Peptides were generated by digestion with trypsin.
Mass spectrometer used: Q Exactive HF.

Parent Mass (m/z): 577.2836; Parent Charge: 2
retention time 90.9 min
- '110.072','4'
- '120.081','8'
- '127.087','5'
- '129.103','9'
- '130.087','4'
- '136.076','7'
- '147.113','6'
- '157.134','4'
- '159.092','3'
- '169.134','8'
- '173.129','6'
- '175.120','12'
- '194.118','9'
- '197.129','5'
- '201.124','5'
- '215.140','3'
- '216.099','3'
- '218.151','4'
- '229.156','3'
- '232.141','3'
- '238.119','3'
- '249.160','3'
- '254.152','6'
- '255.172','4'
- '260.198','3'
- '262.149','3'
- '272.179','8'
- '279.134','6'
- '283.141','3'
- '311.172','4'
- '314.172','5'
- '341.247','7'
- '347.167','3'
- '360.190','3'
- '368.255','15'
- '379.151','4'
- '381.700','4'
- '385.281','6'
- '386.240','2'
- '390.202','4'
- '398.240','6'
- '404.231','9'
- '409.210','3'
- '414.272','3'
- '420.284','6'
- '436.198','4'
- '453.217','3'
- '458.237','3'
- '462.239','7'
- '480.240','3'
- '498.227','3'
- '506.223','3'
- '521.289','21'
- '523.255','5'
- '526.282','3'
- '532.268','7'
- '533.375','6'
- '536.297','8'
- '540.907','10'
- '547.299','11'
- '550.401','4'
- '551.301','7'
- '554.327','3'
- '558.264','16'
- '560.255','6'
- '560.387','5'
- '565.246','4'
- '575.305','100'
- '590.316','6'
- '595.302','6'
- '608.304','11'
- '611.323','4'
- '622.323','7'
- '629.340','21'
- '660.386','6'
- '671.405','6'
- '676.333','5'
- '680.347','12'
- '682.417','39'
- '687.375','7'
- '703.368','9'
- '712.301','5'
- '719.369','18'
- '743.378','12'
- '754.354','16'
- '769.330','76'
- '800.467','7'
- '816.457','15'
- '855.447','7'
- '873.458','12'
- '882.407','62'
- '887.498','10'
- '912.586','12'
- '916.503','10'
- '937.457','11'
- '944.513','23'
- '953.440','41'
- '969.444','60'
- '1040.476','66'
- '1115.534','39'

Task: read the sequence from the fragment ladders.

The neutral mass is 1152.553 Da for the 2+ precursor at m/z 577.2836.

y ladder, read from the C-terminal end, beginning with water plus a proton (19.018):
y1 147.113: +128.095 = K
y2 218.151: +71.038 = A
y3 404.231: +186.080 = W
y4 551.301: +147.070 = F
y5 680.347: +129.046 = E
y7 882.407: +202.060 = a gap consistent with A + M, or D + S
y8 953.440: +71.033 = A
y9 1040.476: +87.036 = S
Final y -> MH+: 113.08 = L/I

Combined: LSA(202.060 Da)EFWAK. These steps give only the mass of each gap. L stands for leucine or isoleucine, which have the same mass.

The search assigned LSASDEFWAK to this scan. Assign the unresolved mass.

202.060 = SD (calculated 202.059)
Calculated mass 1152.545 Da; observed 1152.553 Da.

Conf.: 99%
Marked peaks: y1 = 147.11; y2 = 218.15; y3 = 404.23; y4 = 551.30; y5 = 680.35; y7 = 882.41; y8 = 953.44; y9 = 1040.48; b2 = 201.12; y1-H2O = 129.10; y1-NH3 = 130.09; b3-H2O = 254.15; a2 = 173.13; imm(F) = 120.08; imm(W) = 159.09